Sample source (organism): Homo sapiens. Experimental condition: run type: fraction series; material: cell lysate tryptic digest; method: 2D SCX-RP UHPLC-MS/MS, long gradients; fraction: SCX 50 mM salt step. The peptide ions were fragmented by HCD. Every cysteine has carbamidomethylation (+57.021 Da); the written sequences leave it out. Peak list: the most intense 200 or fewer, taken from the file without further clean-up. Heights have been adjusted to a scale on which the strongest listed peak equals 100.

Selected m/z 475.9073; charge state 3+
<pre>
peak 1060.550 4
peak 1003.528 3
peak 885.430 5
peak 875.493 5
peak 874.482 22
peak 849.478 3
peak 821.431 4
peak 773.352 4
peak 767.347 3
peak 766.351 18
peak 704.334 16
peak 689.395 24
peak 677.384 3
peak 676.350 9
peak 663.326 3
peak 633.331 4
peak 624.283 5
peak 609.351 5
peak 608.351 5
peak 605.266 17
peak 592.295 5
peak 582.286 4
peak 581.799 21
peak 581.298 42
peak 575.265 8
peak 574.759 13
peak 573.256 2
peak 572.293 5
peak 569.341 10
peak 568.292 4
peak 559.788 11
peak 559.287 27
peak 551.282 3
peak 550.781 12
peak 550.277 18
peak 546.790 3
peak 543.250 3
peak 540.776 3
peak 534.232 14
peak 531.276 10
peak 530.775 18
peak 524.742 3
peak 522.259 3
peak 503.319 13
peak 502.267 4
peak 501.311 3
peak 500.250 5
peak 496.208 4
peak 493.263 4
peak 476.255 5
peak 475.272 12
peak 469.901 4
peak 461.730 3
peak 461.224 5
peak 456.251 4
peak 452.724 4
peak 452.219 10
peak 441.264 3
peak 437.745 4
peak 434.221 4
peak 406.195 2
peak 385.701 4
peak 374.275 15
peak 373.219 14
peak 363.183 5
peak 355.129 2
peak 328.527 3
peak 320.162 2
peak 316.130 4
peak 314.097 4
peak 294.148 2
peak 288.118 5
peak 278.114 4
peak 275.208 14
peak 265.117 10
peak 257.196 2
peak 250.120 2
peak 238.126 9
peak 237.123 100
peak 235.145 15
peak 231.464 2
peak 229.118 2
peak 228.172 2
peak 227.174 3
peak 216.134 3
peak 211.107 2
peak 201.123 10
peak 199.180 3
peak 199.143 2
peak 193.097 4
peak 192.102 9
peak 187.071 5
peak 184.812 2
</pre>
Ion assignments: internal GE at 187.07; internal EV-CO at 201.12; internal EV-H2O at 211.11; internal VK at 228.17; internal EV at 229.12; a2 at 237.12; a2 13C at 238.13; y2-H2O at 257.20; b2 at 265.12; y2 at 275.21; internal TGE at 288.12; internal WE at 316.13; y3 at 374.28; y7++ at 437.75; parent-H2O+++ at 469.90; y8-H2O++ at 493.26; y8++ at 502.27; y4 at 503.32; y9-NH3++ at 522.26; y9++ at 530.78; y9++ 13C at 531.28; y10-H2O++ at 572.29; y10++ at 581.30; y10++ 13C at 581.80; y5 at 689.40; y7 at 874.48; y7 13C at 875.49; y8 at 1003.53; y9 at 1060.55
Peptide candidates:
  TYTGEGQWEVKK, 0.99
Calculated monoisotopic mass: 1424.6936 Da | Share of listed intensity explained: 48% | Organism: Homo sapiens | Order taken from the database: T1-Y2, G6-Q7